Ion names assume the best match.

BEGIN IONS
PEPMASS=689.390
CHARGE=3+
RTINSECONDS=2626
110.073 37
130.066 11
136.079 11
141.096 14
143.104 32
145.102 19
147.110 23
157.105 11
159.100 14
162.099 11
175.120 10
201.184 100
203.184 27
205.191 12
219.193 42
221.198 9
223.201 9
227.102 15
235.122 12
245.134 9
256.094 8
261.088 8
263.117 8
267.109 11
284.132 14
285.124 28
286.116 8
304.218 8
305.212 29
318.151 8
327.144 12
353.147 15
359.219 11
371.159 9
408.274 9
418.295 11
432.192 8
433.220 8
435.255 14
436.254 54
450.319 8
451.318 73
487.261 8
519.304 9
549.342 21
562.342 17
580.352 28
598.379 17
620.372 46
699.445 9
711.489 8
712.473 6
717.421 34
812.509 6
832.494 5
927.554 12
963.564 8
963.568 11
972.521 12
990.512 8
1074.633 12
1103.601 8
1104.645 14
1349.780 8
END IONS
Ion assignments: [(451.32, "y1 +K(+304.21)"), (580.35, "y2 +E"), (359.22, "y3 2+ +H"), (963.56, "y5 +VF"), (436.25, "b1 +(+304.21)-M"), (549.34, "b2 +I"), (620.37, "b3 +A"), (717.42, "b4 +P"), (990.51, "b7 +EGS"), (1103.60, "b8 +L"), (562.34, "y2-H2O"), (972.52, "b7-H2O"), (110.07, "Imm-H"), (305.21, "whole tag")]
Hits:
- (+304.21)-MIAPEGSLVFHEK(+304.21), probability 99%
PTMs: an iTRAQ 8-plex tag on the N-terminus and an iTRAQ 8-plex tag on K13; Theoretical neutral mass: 2065.1492 Da; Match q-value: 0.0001; Protein match: Phosphatidylinositol transfer protein beta isoform (PITPNB, P48739); Protein positions: 74-86; Precursor neutral mass: 2065.148 Da

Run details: The material is from Homo sapiens. Sample details: strain: Calu-3; material: cells. Proteolytic enzyme: trypsin. Note that the instrument was TripleTOF 5600.